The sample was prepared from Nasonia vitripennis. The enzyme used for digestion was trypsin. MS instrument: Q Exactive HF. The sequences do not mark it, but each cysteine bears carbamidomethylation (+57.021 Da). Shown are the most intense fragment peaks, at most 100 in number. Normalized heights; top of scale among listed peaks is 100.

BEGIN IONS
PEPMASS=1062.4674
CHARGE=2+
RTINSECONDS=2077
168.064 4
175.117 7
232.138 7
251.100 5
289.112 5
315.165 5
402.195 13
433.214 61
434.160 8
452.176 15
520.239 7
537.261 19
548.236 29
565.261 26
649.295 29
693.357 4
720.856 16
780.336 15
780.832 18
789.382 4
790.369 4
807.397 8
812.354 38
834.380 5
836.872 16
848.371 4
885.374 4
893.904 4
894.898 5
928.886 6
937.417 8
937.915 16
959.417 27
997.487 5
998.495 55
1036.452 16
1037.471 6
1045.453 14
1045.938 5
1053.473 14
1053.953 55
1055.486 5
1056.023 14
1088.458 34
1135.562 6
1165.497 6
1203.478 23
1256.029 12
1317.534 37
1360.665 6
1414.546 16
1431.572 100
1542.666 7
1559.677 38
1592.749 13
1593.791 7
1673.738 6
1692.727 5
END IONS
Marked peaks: 1431.572 [y12], 433.214 [y4], 1053.953 [prec-NH3++], 812.354 [y7], 1559.677 [y13], 1317.534 [y11], 1088.458 [y9], 548.236 [y5], 649.295 [y6], 959.417 [y8], 565.261 [b5], 1203.478 [y10], 537.261 [a5], 780.832 [y13++ M+1], 1414.546 [y12-NH3], 937.915 [y16++ M+1], 1036.452 [b9], 836.872 [y14++], 780.336 [y13++], 452.176 [b4], 1053.473 [prec-H2O++], 402.195 [int. SSNL], 807.397 [b7], 937.417 [y16++], 434.160 [b4-H2O], 232.138 [y2], 175.117 [y1], 1542.666 [y13-NH3], 1673.738 [b14-H2O], 1165.497 [b10], 315.165 [int. SNL], 289.112 [int. SSN], 251.100 [b2], 893.904 [y15++], 885.374 [y15-NH3++], 693.357 [b6], 790.369 [b7-NH3], 789.382 [b7-H2O]
Candidate sequences:
  YSSNLKNNDEFYTDSNGR (very strong)
Mods: none
Formula: C89H130N26O35
Calculated monoisotopic mass: 2122.9192 Da
Mass error: +0.5 ppm
Intensity explained: 79%
Measured neutral mass: 2122.920 Da